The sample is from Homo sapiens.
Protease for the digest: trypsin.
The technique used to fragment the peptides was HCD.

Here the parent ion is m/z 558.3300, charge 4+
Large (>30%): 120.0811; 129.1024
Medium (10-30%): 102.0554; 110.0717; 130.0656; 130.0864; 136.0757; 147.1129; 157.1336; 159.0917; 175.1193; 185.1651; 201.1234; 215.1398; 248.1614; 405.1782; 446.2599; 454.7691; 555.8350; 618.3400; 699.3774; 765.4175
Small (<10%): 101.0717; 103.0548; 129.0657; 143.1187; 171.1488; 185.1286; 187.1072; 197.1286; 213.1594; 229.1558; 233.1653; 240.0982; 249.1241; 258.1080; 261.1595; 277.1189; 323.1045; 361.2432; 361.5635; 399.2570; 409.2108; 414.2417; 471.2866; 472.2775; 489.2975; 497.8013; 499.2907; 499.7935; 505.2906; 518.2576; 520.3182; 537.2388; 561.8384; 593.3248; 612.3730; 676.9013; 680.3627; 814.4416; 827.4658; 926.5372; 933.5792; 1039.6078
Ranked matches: {"RGEKLDKVLALELFEQITK": 0.90}
Modified residues: none
Formula: C101H172N26O30
Calculated mass: 2229.2733 Da
Precursor mass error: +7.9 ppm
Source protein: Interferon-induced, double-stranded RNA-activated protein kinase (EIF2AK2, P19525)
Taxon: Homo sapiens
Measured neutral mass: 2229.291 Da
Stretches of unproven order: R1-D6
Explained peaks:
ion	m/z
Imm-Q	101.0717
Imm-E	102.0554
Imm-F	120.0811
y1-H2O	129.1024
y1-NH3	130.0864
y1	147.1129
int. LA-CO	157.1336
int. LA	185.1286
int. VL-CO	185.1651
int. IT-H2O	197.1286
int. VL	213.1594
int. IT	215.1398
int. LF-CO	233.1653
int. EQ-H2O	240.0982
y2	248.1614
int. FE-CO	249.1241
int. EQ	258.1080
int. LF	261.1595
int. FE	277.1189
y3	361.2432
int. FEQ	405.1782
b7++	414.2417
b8-H2O++	454.7691
y4-H2O	471.2866
y4-NH3	472.2775
y4	489.2975
int. LFEQ	518.2576
b9++	520.3182
b10++	555.8350
b11++	612.3730
y5	618.3400
b12++	676.9013
b6	699.3774
y6	765.4175
b7	827.4658
b8	926.5372
b9	1039.6078